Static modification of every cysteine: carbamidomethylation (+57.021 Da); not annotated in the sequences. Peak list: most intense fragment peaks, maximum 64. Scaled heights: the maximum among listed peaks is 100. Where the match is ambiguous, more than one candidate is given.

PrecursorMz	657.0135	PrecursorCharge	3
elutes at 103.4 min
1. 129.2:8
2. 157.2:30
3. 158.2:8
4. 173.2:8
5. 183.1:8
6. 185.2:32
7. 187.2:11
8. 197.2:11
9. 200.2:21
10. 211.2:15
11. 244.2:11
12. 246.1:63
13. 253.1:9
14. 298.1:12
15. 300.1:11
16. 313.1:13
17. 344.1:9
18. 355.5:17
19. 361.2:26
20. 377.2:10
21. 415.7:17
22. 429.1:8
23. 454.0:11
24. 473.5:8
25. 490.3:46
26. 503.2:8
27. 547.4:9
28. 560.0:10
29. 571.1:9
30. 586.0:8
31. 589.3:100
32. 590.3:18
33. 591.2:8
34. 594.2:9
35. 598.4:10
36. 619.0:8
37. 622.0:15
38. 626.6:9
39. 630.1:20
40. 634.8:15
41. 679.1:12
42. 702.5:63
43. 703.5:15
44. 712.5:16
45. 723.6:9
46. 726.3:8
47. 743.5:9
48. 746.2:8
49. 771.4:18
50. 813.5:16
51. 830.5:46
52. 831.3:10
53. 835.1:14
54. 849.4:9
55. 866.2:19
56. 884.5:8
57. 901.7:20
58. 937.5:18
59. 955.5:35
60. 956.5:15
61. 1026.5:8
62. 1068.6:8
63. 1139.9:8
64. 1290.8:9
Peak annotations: 246.1 [y2 +AR], 361.2 [y3 +D], 490.3 [y4 +E], 589.3 [y5 +V], 702.5 [y6 +L], 830.5 [y7 +Q], 679.1 [y13^2+], 743.5 [y14^2+ +E], 185.2 [b2 +AL], 712.5 [b7], 955.5 [b10 +DAG], 1068.6 [b11 +L], 813.5 [y7-NH3], 937.5 [b10-H2O], 157.2 [a2 or y1-H2O], 590.3 [y5 isotope], 703.5 [y6 isotope], 831.3 [y7 isotope], 956.5 [b10 isotope]
Match: ALLGEEVDAGLAQLVEDAR
ID confidence: 0.99
Formula: C84H141N23O31 | Calculated mass: 1968.0164 Da | Explained intensity: 54% | Cleavages seen: 12 of 18

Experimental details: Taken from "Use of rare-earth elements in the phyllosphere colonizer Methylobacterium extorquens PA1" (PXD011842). Derived from Methylorubrum extorquens PA1. The sample: strain: PA1; material: bacterial cells. The protein sample was treated with trypsin for digestion. Spectra were recorded on Orbitrap Fusion using HCD fragmentation. MS2 resolution: low (0.5 m/z tolerance).